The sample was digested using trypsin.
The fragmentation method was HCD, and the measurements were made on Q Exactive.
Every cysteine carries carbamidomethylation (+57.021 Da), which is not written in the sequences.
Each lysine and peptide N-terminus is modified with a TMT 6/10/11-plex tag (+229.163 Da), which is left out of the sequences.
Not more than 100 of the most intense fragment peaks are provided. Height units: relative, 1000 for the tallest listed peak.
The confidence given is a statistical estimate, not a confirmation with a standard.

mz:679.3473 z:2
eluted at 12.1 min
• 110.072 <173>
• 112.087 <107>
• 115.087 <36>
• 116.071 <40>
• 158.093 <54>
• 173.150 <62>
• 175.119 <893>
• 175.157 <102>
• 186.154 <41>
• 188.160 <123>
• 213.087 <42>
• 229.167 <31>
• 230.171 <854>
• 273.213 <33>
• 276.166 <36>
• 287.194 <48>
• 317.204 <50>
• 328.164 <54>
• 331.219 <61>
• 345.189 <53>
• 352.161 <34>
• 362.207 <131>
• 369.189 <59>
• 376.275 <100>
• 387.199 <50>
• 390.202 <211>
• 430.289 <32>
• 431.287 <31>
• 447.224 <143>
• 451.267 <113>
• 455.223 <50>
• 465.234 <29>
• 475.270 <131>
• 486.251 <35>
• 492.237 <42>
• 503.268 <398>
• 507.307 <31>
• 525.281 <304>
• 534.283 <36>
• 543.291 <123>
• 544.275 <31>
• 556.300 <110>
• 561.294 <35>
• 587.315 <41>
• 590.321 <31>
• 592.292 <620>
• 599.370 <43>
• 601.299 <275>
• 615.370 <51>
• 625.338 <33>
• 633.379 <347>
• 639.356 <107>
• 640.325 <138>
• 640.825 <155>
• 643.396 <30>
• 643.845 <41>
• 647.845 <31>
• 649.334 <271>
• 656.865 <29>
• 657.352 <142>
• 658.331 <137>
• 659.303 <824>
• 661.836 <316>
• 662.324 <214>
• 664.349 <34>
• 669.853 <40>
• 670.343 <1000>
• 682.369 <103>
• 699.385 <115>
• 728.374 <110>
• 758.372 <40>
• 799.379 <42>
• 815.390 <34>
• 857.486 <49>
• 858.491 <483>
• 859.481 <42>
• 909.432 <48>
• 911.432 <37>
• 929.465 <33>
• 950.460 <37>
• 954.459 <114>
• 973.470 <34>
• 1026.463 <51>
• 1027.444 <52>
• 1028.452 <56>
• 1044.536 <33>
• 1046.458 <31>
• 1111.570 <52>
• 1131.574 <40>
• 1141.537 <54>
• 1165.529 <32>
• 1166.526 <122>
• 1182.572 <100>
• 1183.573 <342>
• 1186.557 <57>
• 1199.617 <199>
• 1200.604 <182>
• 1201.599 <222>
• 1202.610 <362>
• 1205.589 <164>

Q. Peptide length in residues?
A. Peptide length = 10 residues.

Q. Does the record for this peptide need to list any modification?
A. None.

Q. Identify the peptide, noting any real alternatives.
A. {"CGPDVGRPDR": "99%"}

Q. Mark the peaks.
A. 175.119 = y1, 387.199 = y3, 699.385 = y6, 390.202 = b1, 447.224 = b2, 544.275 = b3, 659.303 = b4, 758.372 = b5, 815.390 = b6, 486.251 = b7++, 1183.573 = b9, 592.292 = b9++, 158.093 = y1-NH3, 369.189 = y3-H2O, 682.369 = y6-NH3, 362.207 = a1, 670.343 = precursor-H2O++, 525.281 = internal PDVGR, 112.087 = immonium R-NH3, 230.171 = cleaved tag